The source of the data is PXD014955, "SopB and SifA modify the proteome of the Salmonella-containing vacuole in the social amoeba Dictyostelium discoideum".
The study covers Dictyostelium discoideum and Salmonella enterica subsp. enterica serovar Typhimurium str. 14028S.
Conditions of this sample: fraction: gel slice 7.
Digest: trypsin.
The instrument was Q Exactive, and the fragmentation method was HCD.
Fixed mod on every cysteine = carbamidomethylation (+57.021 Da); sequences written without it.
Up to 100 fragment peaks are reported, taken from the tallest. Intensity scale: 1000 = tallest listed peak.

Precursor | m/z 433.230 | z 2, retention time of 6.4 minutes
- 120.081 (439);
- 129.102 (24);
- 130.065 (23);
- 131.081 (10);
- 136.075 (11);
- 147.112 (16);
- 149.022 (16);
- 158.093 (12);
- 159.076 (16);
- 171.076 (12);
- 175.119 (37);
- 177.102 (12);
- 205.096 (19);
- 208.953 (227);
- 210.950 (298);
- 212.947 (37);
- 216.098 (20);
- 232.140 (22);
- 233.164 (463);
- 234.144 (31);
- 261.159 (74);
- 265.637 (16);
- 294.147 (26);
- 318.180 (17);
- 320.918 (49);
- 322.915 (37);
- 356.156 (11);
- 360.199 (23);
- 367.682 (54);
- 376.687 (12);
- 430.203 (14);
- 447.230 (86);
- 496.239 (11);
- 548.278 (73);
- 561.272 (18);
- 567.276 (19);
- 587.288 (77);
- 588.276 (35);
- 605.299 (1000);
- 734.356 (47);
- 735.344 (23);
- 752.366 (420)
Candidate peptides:
#1 IFGTSQGR (99%)
PTMs: none; Molecular formula: C37H60N12O12; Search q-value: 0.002; Source protein: Large ribosomal subunit protein uL22 (rpl17, Q54NG2); Species: Dictyostelium discoideum
Peak identities: 120.081 (imm. F), 131.081 (internal GT-CO), 158.093 (y1-NH3), 159.076 (internal GT), 175.119 (y1), 177.102 (internal FG-CO), 205.096 (internal FG), 216.098 (internal SQ), 232.140 (y2), 233.164 (a2), 261.159 (b2), 265.637 (y5-H2O^2), 294.147 (y6-H2O^2), 318.180 (b3), 360.199 (y3), 367.682 (y7-H2O^2), 376.687 (y7^2), 430.203 (y4-NH3), 447.230 (y4), 548.278 (y5), 587.288 (y6-H2O), 588.276 (y6-NH3), 605.299 (y6), 734.356 (y7-H2O), 735.344 (y7-NH3), 752.366 (y7)